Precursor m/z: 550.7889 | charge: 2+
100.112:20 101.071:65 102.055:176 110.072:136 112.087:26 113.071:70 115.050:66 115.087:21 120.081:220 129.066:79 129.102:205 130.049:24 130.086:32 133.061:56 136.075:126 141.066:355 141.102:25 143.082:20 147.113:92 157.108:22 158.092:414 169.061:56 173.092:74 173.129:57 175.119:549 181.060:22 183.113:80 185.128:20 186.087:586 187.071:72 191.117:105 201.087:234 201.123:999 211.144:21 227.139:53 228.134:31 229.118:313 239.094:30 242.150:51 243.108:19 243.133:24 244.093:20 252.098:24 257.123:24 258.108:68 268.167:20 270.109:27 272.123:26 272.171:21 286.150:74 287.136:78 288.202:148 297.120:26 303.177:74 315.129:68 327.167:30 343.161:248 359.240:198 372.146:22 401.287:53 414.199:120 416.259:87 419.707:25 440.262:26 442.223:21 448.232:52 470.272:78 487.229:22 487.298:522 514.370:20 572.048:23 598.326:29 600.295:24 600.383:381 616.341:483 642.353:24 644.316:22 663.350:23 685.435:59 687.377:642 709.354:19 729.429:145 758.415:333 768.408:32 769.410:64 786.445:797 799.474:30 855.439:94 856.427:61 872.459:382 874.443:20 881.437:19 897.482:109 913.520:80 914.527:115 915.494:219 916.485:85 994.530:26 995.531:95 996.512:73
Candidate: NAEGSLPQ[Deamidated]RK
Estimated confidence: 25%
Competing matches: DLNAAEALQR (15%); NAEGLSPQ[Deamidated]RK (10%); GGAEGELQALR (5%); something unlisted (45%)
Neutral mass: 1099.563 Da
Matched peaks (first sequence):
ion	m/z
y1 +K	147.113
y6	729.429
y7 +G	786.445
y8 +E	915.494
b2 +NA	186.087
b3 +E	315.129
b4 +G	372.146
y1-H2O	129.102
y1-NH3	130.086
y8-H2O	897.482
b2-NH3	169.061
b3-H2O	297.120
a2	158.092
a3	287.136
int(AEG)	258.108
immonium E	102.055
immonium R-NH3	112.087

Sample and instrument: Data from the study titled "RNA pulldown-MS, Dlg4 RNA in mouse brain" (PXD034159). This sample is of Mus musculus origin. Experimental condition: material: brain lysate; extract: RNA pulldown eluate (biotin elution). Enzyme: trypsin. Instrument of acquisition: Q Exactive HF.